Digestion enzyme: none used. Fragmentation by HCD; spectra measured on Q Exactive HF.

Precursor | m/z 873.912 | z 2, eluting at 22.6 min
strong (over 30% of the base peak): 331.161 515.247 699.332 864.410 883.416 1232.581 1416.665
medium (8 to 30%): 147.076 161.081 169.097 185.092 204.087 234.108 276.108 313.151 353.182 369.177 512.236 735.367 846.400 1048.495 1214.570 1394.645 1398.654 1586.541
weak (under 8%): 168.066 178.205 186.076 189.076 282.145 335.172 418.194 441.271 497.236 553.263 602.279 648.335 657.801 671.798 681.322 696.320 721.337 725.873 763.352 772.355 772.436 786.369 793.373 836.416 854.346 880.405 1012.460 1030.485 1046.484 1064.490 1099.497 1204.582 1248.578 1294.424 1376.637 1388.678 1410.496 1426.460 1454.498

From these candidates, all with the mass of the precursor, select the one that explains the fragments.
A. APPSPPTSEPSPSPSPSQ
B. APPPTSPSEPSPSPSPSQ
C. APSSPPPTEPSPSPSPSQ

Answer A: APPSPPTSEPSPSPSPSQ.

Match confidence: high
Fragment assignments: [(147.076, "y1+"), (169.097, "b2+"), (185.092, "internal-PS"), (234.108, "y2+"), (282.145, "internal-PPS"), (313.151, "y3-H2O+"), (331.161, "y3+"), (335.172, "b4-H2O+"), (353.182, "b4+"), (369.177, "internal-PSPS"), (418.194, "y4+"), (497.236, "y5-H2O+"), (512.236, "internal-PPTSE"), (515.247, "y5+"), (553.263, "internal-PSPSPS"), (602.279, "y6+"), (648.335, "b7+"), (681.322, "y7-H2O+"), (699.332, "y7+"), (735.367, "b8+"), (786.369, "y8+"), (836.416, "a9+"), (846.400, "b9-H2O+"), (864.410, "b9+"), (883.416, "y9+"), (1012.460, "y10+"), (1030.485, "b11-H2O+"), (1048.495, "b11+"), (1099.497, "y11+"), (1204.582, "a13+"), (1214.570, "b13-H2O+"), (1232.581, "b13+"), (1376.637, "y14-H2O+"), (1388.678, "a15+"), (1394.645, "y14+"), (1398.654, "b15-H2O+"), (1416.665, "b15+")]